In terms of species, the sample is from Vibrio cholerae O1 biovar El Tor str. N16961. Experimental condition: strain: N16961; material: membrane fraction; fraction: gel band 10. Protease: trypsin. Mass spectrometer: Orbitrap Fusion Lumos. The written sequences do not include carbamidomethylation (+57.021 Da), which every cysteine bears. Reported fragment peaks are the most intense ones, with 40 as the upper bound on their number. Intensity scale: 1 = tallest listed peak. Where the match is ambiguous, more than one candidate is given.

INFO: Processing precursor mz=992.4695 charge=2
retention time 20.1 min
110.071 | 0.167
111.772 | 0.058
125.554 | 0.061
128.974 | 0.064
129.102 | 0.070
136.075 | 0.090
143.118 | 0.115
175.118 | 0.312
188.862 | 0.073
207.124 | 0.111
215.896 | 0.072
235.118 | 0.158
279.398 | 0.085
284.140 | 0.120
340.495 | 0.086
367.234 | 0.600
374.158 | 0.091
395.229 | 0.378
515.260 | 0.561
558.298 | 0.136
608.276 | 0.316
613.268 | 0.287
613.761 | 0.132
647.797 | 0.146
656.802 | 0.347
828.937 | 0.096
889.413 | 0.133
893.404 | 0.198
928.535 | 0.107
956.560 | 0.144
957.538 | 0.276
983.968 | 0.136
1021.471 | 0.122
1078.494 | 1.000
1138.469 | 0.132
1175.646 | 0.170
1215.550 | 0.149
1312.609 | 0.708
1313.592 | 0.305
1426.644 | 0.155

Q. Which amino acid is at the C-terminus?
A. Residue: arginine (R).

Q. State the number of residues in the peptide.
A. 17 residues long.

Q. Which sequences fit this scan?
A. [-17.0265]-QIGIYNPHGQNYTPQDR
Certainty: 99%

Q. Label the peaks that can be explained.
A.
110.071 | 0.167 [imm. H]
111.772 | 0.058 [?]
125.554 | 0.061 [?]
128.974 | 0.064 [?]
129.102 | 0.070 [?]
136.075 | 0.090 [imm. Y]
143.118 | 0.115 [?]
175.118 | 0.312 [y1]
188.862 | 0.073 [?]
207.124 | 0.111 [int. PH-CO]
215.896 | 0.072 [?]
235.118 | 0.158 [int. PH]
279.398 | 0.085 [?]
284.140 | 0.120 [?]
340.495 | 0.086 [?]
367.234 | 0.600 [a4]
374.158 | 0.091 [?]
395.229 | 0.378 [b4]
515.260 | 0.561 [y4]
558.298 | 0.136 [b5]
608.276 | 0.316 [y10++]
613.268 | 0.287 [?]
613.761 | 0.132 [?]
647.797 | 0.146 [y11-H2O++]
656.802 | 0.347 [y11++]
828.937 | 0.096 [?]
889.413 | 0.133 [b8-NH3]
893.404 | 0.198 [y7]
928.535 | 0.107 [?]
956.560 | 0.144 [?]
957.538 | 0.276 [?]
983.968 | 0.136 [precursor-NH3++]
1021.471 | 0.122 [y8]
1078.494 | 1.000 [y9]
1138.469 | 0.132 [?]
1175.646 | 0.170 [?]
1215.550 | 0.149 [y10]
1312.609 | 0.708 [y11]
1313.592 | 0.305 [?]
1426.644 | 0.155 [y12]

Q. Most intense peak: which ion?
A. The ion y9 gives the peak at m/z 1078.494; it corresponds to the last 9 residues (GQNYTPQDR), charge 1+.

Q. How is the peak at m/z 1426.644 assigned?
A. m/z 1426.644 represents y12, namely the last 12 residues (NPHGQNYTPQDR), charge 1+.

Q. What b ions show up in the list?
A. b4 and b5.